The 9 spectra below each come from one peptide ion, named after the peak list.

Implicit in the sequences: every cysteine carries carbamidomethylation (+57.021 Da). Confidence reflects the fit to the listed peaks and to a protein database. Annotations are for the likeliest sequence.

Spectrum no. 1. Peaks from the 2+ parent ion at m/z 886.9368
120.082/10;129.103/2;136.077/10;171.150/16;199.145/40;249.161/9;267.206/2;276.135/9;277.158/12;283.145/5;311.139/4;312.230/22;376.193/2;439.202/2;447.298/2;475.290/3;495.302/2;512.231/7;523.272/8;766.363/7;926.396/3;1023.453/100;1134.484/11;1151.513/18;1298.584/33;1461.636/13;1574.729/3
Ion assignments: 376.193 -> y4, 523.272 -> y5, 766.363 -> y7, 926.396 -> y8, 1023.453 -> y9, 512.231 -> y9^2, 1151.513 -> y10, 1298.584 -> y11, 1461.636 -> y12, 1574.729 -> y13, 199.145 -> b2, 312.230 -> b3, 475.290 -> b4, 1134.484 -> y10-17, 171.150 -> a2, 447.298 -> a4, 249.161 -> internal LY-28, 276.135 -> internal FQ, 277.158 -> internal LY, 283.145 -> internal YF-28, 311.139 -> internal YF, 439.202 -> internal YFQ, 120.082 -> imm. F, 136.077 -> imm. Y
Top hit: VVLYFQPCGWFGSGR
How sure: 99%

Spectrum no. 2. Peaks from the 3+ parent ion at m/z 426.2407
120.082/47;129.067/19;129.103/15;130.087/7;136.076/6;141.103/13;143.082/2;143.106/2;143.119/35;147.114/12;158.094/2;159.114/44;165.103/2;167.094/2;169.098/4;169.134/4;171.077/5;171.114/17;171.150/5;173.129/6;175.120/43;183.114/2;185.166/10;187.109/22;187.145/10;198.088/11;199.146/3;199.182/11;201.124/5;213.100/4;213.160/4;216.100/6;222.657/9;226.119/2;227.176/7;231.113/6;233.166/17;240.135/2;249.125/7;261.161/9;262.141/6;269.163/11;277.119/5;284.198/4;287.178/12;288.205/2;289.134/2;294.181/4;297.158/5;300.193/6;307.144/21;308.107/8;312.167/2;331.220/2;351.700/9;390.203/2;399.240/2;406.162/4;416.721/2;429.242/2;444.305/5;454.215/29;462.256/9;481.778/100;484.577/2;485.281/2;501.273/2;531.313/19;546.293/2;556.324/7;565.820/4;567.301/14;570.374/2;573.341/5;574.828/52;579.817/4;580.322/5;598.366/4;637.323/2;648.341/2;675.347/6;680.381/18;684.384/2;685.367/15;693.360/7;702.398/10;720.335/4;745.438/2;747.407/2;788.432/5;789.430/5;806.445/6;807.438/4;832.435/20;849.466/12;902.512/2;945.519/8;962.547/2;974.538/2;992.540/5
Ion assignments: 175.120 -> y1, 331.220 -> y2, 444.305 -> y3, 222.657 -> y3^2, 573.341 -> y4, 287.178 -> y4^2, 702.398 -> y5, 351.700 -> y5^2, 849.466 -> y6, 962.547 -> y7, 481.778 -> y7^2, 531.313 -> y8^2, 574.828 -> y9^2, 129.067 -> b2, 216.100 -> b3, 158.094 -> y1-17, 556.324 -> y4-17, 684.384 -> y5-18, 685.367 -> y5-17, 832.435 -> y6-17, 416.721 -> y6-17^2, 945.519 -> y7-17, 565.820 -> y9-18^2, 198.088 -> b3-18, 297.158 -> b4-18, 159.114 -> internal SV-28, 169.098 -> internal SV-18, 185.166 -> internal VI-28, 187.109 -> internal SV, 213.160 -> internal VI, 233.166 -> internal IF-28, 249.125 -> internal FE-28, 261.161 -> internal IF, 277.119 -> internal FE, 300.193 -> internal SVI, 390.203 -> internal IFE, 399.240 -> internal EIR, 406.162 -> internal FEE, 120.082 -> imm. F
Top hit: GASVIFEEIRR
How sure: 99%

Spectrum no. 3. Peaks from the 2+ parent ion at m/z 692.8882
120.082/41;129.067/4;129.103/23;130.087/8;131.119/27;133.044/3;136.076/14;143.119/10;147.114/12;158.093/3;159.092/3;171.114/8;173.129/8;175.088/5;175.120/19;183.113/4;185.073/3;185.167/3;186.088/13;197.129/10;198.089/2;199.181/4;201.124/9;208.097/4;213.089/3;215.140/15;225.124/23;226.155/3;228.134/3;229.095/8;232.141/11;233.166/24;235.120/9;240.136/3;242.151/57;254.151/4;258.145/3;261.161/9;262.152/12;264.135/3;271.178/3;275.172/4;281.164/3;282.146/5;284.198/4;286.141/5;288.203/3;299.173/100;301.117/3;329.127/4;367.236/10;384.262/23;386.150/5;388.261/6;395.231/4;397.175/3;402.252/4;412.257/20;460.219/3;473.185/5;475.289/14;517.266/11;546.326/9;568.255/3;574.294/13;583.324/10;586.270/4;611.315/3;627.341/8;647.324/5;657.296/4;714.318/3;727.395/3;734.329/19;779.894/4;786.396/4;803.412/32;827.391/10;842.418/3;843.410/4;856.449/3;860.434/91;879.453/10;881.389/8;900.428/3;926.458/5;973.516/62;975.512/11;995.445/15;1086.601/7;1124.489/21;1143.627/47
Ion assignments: 147.114 -> y1, 275.172 -> y2, 388.261 -> y3, 475.289 -> y4, 546.326 -> y5, 803.412 -> y7, 860.434 -> y8, 973.516 -> y9, 1086.601 -> y10, 1143.627 -> y11, 242.151 -> b2, 299.173 -> b3, 412.257 -> b4, 129.103 -> y1-18, 130.087 -> y1-17, 258.145 -> y2-17, 842.418 -> y8-18, 843.410 -> y8-17, 627.341 -> y12-18^2, 225.124 -> b2-17, 281.164 -> b3-18, 282.146 -> b3-17, 395.231 -> b4-17, 271.178 -> a3, 384.262 -> a4, 143.119 -> internal GI-28, 158.093 -> internal QG-28, 171.114 -> internal GI, 173.129 -> internal SL-28, 183.113 -> internal SL-18, 186.088 -> internal QG, 201.124 -> internal SL, 284.198 -> internal GII, 329.127 -> internal PCA, 386.150 -> internal GPCA, 133.044 -> imm. C(cam)
Top hit: IQGIIGPCASLQK
How sure: 99%

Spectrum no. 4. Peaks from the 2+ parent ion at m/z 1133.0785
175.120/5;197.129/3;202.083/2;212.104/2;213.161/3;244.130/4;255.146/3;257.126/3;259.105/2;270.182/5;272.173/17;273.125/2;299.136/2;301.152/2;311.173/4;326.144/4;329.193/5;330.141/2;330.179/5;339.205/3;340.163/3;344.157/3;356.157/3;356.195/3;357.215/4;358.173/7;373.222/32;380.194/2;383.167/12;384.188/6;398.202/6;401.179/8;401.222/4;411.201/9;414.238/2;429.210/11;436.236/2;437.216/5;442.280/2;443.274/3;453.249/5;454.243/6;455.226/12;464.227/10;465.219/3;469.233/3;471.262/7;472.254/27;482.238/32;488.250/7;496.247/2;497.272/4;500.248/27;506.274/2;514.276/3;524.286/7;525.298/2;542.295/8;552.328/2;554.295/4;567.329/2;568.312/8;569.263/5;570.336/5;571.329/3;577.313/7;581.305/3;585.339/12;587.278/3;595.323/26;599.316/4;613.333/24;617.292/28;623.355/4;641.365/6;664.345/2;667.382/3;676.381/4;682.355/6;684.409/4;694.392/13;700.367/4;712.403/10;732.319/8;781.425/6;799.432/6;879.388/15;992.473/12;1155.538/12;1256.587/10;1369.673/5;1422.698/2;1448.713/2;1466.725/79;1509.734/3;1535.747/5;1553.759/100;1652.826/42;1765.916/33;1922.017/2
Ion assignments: 175.120 -> y1, 272.173 -> y2, 373.222 -> y3, 488.250 -> y4, 617.292 -> y5, 732.319 -> y6, 879.388 -> y7, 992.473 -> y8, 1155.538 -> y9, 1256.587 -> y10, 1369.673 -> y11, 1466.725 -> y12, 1553.759 -> y13, 1652.826 -> y14, 1765.916 -> y15, 1922.017 -> y17, 257.126 -> b4, 344.157 -> b5, 401.179 -> b6, 500.248 -> b7, 613.333 -> b8, 712.403 -> b9, 799.432 -> b10, 255.146 -> y2-17, 356.195 -> y3-17, 1448.713 -> y12-18, 1535.747 -> y13-18, 326.144 -> b5-18, 383.167 -> b6-18, 482.238 -> b7-18, 595.323 -> b8-18, 694.392 -> b9-18, 781.425 -> b10-18, 472.254 -> a7, 585.339 -> a8, 684.409 -> a9, 202.083 -> internal GGS, 213.161 -> internal VL, 244.130 -> internal SGV, 259.105 -> internal GGSG, 270.182 -> internal GVL, 301.152 -> internal GSGV, 357.215 -> internal SGVL
Top hit: AAGGSGVLVSPLTYIFDEDTPR
How sure: 99%

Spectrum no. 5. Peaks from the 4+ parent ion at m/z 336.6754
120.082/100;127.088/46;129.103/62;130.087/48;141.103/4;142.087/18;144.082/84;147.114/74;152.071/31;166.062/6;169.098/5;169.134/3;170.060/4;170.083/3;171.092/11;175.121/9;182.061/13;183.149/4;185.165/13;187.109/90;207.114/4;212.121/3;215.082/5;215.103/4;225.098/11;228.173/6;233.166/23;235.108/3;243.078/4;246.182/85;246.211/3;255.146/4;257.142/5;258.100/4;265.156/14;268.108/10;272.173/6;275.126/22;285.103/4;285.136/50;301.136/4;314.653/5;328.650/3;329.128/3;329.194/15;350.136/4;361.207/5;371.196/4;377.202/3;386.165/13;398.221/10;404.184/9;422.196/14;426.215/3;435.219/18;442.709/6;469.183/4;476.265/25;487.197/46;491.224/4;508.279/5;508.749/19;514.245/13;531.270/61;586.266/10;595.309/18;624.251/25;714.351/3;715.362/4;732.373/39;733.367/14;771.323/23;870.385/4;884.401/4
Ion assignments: 147.114 -> y1, 246.182 -> y2, 361.207 -> y3, 508.279 -> y4, 595.309 -> y5, 732.373 -> y6, 435.219 -> y7^2, 508.749 -> y8^2, 377.202 -> y9^3, 215.103 -> b2, 129.103 -> y1-18, 130.087 -> y1-17, 228.173 -> y2-18, 714.351 -> y6-18, 426.215 -> y7-18^2, 187.109 -> a2, 350.136 -> internal SFD, 398.221 -> internal IFH, 422.196 -> internal FHH, 487.197 -> internal HSFD, 120.082 -> imm. F
Top hit: DVIFHHSFDVK
How sure: 99%

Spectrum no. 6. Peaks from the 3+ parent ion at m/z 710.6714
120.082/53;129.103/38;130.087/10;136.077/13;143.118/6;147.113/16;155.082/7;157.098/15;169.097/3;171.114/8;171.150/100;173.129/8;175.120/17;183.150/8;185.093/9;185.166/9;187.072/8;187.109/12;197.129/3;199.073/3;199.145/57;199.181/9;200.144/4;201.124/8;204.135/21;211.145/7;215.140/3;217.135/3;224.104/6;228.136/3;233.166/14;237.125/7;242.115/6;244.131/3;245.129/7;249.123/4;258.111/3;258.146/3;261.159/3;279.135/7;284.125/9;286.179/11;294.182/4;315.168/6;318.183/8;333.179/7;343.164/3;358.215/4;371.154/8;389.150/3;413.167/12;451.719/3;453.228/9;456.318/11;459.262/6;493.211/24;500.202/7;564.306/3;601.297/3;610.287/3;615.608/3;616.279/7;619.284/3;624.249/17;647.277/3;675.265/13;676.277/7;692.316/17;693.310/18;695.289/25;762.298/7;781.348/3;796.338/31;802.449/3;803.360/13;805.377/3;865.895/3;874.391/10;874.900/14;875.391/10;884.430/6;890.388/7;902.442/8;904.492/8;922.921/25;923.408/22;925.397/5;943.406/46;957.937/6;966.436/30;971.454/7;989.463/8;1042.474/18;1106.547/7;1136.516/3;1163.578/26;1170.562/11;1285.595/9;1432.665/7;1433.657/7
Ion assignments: 147.113 -> y1, 204.135 -> y2, 333.179 -> y3, 493.211 -> y4, 624.249 -> y5, 695.289 -> y6, 796.338 -> y7, 943.406 -> y8, 1042.474 -> y9, 1170.562 -> y10, 1285.595 -> y11, 1432.665 -> y12, 781.348 -> y13^2, 874.391 -> y15^2, 922.921 -> y16^2, 966.436 -> y17^2, 199.145 -> b2, 286.179 -> b3, 129.103 -> y1-18, 130.087 -> y1-17, 187.109 -> y2-17, 315.168 -> y3-18, 925.397 -> y8-18, 171.150 -> a2, 155.082 -> internal PG, 157.098 -> internal SP-28, 185.093 -> internal SP, 187.072 -> internal GE, 224.104 -> internal SPG-18, 242.115 -> internal SPG, 244.131 -> internal DK, 249.123 -> internal FT, 284.125 -> internal PGE, 413.167 -> internal PGEE, 675.265 -> internal PGEEFD, 120.082 -> imm. F, 874.900 -> y15^2 iso1, 1433.657 -> y12 iso1
Top hit: VVSPGEEFDKVFTAMCEGK
How sure: 99%

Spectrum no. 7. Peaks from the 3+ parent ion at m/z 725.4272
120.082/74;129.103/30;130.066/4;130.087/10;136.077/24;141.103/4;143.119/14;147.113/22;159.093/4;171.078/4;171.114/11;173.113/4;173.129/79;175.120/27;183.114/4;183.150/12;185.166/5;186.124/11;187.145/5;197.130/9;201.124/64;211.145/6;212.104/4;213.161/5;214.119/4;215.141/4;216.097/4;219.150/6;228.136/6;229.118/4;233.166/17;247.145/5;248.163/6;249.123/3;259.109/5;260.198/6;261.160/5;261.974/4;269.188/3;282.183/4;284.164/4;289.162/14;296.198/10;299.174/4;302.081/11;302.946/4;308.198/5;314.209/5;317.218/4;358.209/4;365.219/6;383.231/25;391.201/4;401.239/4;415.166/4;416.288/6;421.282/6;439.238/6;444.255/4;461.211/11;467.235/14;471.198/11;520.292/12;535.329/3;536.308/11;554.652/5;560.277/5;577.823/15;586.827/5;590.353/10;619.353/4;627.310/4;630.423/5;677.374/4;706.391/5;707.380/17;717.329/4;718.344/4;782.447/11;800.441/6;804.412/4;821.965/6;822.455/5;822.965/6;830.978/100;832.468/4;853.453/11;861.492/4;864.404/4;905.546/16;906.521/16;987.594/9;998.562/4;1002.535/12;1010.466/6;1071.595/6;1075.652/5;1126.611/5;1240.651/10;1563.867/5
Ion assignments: 147.113 -> y1, 248.163 -> y2, 590.353 -> y5, 861.492 -> y8, 998.562 -> y9, 1126.611 -> y11, 1240.651 -> y12, 677.374 -> y13^2, 1563.867 -> y15, 782.447 -> y15^2, 830.978 -> y16^2, 201.124 -> b2, 314.209 -> b3, 401.239 -> b4, 129.103 -> y1-18, 130.087 -> y1-17, 358.209 -> y3-18, 821.965 -> y16-18^2, 822.455 -> y16-17^2, 183.114 -> b2-18, 296.198 -> b3-18, 383.231 -> b4-18, 173.129 -> a2, 308.198 -> internal LPP, 421.282 -> internal LPPI
Top hit: TVLSLPPIINGAHSAITLQTK
How sure: 99%

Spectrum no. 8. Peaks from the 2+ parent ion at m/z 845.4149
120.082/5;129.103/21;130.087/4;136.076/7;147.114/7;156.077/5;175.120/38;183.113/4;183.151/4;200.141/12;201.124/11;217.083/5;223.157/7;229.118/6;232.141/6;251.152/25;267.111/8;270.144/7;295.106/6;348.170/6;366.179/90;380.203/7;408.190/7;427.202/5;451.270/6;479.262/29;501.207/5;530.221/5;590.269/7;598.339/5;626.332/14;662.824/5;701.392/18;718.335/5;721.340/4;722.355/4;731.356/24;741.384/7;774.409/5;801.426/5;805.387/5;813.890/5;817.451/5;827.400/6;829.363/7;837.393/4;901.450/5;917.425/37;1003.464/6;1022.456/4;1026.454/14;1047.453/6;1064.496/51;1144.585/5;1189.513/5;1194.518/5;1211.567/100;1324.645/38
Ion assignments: 175.120 -> y1, 427.202 -> y3, 590.269 -> y4, 718.335 -> y5, 917.425 -> y7, 1064.496 -> y8, 1211.567 -> y9, 1324.645 -> y10, 662.824 -> y10^2, 731.356 -> y11^2, 229.118 -> b2, 366.179 -> b3, 479.262 -> b4, 626.332 -> b5, 829.363 -> y6-17, 1047.453 -> y8-17, 1194.518 -> y9-17, 722.355 -> y11-18^2, 348.170 -> b3-18, 201.124 -> a2, 451.270 -> a4, 598.339 -> a5, 223.157 -> internal HL-28, 251.152 -> internal HL, 267.111 -> internal EH, 120.082 -> imm. F, 136.076 -> imm. Y
Top hit: VEHLFFAQQYHDR
How sure: 99%

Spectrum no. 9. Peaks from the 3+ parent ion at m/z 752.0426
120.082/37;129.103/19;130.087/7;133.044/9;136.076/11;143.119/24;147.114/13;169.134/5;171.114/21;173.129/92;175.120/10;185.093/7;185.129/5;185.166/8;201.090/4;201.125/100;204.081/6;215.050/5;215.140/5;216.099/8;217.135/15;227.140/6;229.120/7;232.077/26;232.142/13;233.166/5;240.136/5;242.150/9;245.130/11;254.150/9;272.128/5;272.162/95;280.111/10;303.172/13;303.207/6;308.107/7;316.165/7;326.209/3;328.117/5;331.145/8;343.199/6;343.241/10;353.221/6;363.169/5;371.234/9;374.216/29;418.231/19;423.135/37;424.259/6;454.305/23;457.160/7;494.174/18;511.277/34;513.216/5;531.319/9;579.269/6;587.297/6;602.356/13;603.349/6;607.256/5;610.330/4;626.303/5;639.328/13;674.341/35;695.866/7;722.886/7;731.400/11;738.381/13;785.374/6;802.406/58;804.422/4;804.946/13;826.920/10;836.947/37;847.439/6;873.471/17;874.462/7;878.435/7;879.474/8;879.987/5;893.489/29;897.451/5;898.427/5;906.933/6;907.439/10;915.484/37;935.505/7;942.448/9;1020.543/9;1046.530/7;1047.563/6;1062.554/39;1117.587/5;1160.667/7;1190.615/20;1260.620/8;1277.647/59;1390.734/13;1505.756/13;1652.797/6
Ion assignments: 175.120 -> y1, 232.142 -> y2, 374.216 -> y4, 511.277 -> y5, 674.341 -> y6, 802.406 -> y7, 915.484 -> y8, 1062.554 -> y9, 1190.615 -> y10, 1277.647 -> y11, 639.328 -> y11^2, 1390.734 -> y12, 695.866 -> y12^2, 1505.756 -> y13, 826.920 -> y14^2, 906.933 -> y15^2, 942.448 -> y16^2, 201.125 -> b2, 272.162 -> b3, 371.234 -> b4, 785.374 -> y7-17, 587.297 -> y10-17^2, 1260.620 -> y11-17, 898.427 -> y15-17^2, 254.150 -> b3-18, 353.221 -> b4-18, 424.259 -> b5-18, 173.129 -> a2, 143.119 -> internal AV-28, 171.114 -> internal AV, 185.129 -> internal LA, 204.081 -> internal AC-28, 216.099 -> internal SQ, 229.120 -> internal DI, 232.077 -> internal AC, 242.150 -> internal IQ, 280.111 -> internal CF-28, 308.107 -> internal CF, 331.145 -> internal VAC, 363.169 -> internal SQF, 423.135 -> internal CFD, 494.174 -> internal ACFD, 120.082 -> imm. F, 133.044 -> imm. C(cam), 136.076 -> imm. Y, 907.439 -> y15^2 iso1
Top hit: SLAVACFDISQFIQYHAAGR
How sure: 99%

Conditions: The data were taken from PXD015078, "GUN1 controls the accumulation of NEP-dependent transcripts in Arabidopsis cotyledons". The sample under study is from Arabidopsis thaliana. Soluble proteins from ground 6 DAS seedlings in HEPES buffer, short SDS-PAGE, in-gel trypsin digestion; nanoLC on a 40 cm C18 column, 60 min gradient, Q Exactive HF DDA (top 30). The digest was prepared with trypsin.